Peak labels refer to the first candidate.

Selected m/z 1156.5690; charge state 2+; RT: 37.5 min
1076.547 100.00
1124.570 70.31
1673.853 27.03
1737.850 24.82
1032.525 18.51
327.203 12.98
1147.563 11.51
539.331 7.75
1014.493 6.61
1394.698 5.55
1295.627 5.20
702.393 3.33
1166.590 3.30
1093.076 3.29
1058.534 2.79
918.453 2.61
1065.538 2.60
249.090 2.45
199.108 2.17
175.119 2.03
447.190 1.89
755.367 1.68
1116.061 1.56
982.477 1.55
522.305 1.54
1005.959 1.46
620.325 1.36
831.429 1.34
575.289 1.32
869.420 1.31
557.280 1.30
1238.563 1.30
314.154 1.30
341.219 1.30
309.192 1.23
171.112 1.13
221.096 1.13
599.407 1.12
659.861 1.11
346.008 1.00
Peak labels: 175.119 = y1 | 221.096 = a2 | 249.090 = b2 | 309.192 = PTK-H2O internal | 327.203 = PTK internal | 447.190 = b4 | 522.305 = y5-NH3 | 539.331 = y5 | 557.280 = b5-H2O | 575.289 = b5 | 702.393 = y6 | 831.429 = y7 | 869.420 = y15++ | 918.453 = b8 | 1032.525 = y18++ | 1065.538 = y9 | 1124.570 = prec-CH4SO++ | 1147.563 = prec-H2O++ | 1166.590 = y10 | 1295.627 = y11 | 1394.698 = y12 | 1673.853 = y15-CH4SO | 1737.850 = y15
Likeliest peptide: M[Oxidation]TPTKPM[Oxidation]VVETFSEYPPLGR
Match probability: 99%
Modified residues: oxidation on M1 and oxidation on M7
Molecular formula: C103H162N24O32S2
Theoretical neutral mass: 2311.1228 Da
Precursor mass error: +0.3 ppm
Explained intensity: 62%
Backbone bonds with an ion: 11 of 19
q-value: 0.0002
Order not fixed by the main ion series: M1-T2, P3-T4, P6-V8, F12-S13, P16-G19

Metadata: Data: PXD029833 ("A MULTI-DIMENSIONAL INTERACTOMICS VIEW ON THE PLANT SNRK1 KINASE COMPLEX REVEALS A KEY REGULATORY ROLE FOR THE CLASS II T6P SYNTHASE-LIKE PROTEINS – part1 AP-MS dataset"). The sample was obtained from Arabidopsis thaliana. Protein digestion was performed with trypsin.